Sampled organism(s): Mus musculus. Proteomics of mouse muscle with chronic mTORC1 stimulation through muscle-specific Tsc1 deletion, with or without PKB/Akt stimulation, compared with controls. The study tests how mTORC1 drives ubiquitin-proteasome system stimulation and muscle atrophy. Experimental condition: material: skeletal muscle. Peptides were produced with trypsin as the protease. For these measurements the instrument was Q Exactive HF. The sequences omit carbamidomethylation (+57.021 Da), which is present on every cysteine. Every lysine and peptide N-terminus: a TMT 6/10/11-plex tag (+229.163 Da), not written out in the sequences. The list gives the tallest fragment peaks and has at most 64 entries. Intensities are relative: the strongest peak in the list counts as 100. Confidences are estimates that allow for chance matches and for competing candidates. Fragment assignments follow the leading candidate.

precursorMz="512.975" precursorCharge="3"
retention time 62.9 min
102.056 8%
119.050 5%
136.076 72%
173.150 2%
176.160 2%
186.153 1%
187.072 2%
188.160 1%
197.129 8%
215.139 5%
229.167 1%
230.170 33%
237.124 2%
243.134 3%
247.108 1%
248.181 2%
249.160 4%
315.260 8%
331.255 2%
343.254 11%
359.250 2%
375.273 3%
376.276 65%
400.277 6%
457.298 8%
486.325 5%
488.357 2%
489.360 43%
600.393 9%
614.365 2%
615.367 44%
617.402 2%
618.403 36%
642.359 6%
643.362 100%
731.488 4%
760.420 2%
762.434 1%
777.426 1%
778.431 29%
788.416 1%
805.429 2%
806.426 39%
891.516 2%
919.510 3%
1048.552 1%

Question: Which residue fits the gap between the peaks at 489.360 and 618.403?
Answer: For a gap of 129.043, the match is glutamate (E), with residue mass 129.043.

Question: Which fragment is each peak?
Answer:
643.362: b5
136.076: imm(Y)
376.276: y1
615.367: a5
489.360: y2
806.426: b6
618.403: y3
230.170: cleaved tag
778.431: a6
343.254: b1
600.393: y3-H2O
102.056: imm(E)
315.260: a1
457.298: b3
400.277: b2
215.139: int(IE-CO)
731.488: y4
919.510: b7
243.134: int(IE)
891.516: a7
359.250: y1-NH3
187.072: int(GE)
1048.552: b8
788.416: b6-H2O

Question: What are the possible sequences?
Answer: IGGGEYIELK
Certainty: 0.99
Other contenders: none

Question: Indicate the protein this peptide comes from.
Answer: Titin (Ttn, A2ASS6), residues 16348 to 16357.

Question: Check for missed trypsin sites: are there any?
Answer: Missed sites: 0.

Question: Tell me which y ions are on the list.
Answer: y1, y2, y3 and y4.